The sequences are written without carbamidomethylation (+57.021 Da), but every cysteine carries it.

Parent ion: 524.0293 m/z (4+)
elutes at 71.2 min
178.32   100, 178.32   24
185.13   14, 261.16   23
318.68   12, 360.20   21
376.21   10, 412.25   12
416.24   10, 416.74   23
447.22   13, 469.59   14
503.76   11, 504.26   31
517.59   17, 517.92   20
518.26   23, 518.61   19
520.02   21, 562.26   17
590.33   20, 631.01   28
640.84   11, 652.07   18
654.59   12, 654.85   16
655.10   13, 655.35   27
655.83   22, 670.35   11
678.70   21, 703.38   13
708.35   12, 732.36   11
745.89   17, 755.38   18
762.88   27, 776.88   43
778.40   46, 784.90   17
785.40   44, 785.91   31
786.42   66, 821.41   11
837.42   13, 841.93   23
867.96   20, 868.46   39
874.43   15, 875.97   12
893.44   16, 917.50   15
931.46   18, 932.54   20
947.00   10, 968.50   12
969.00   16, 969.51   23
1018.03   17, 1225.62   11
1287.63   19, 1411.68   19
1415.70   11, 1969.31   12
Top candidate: ADRFPTPEQLDQLPGRPR - 0.99
Modifications: none; Calculated monoisotopic mass: 2092.0814 Da
Annotated peaks:
360.20 c3
412.25 z3
590.33 y10++
631.01 z16+++
654.85 y11++
703.38 y12++
708.35 c12++
745.89 z13++
785.40 b7
841.93 c15++
867.96 z15++
868.46 z15++ isotope
875.97 y15++
931.46 c8
968.50 c17++
969.00 c17++ isotope
969.51 c17++ 2nd isotope
1287.63 c11
1415.70 c12

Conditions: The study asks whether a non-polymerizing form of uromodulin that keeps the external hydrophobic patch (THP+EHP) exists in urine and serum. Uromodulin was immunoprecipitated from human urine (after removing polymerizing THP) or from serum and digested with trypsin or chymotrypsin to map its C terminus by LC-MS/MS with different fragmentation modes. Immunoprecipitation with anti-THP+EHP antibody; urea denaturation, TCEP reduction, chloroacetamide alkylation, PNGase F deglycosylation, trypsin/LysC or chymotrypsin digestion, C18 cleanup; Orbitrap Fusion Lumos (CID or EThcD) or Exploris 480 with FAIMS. Sample details: organism: Homo sapiens; method: Orbitrap Fusion Lumos, trypsin digest, EThcD. The protein sample was treated with trypsin for digestion. Fragmentation technique: EThcD.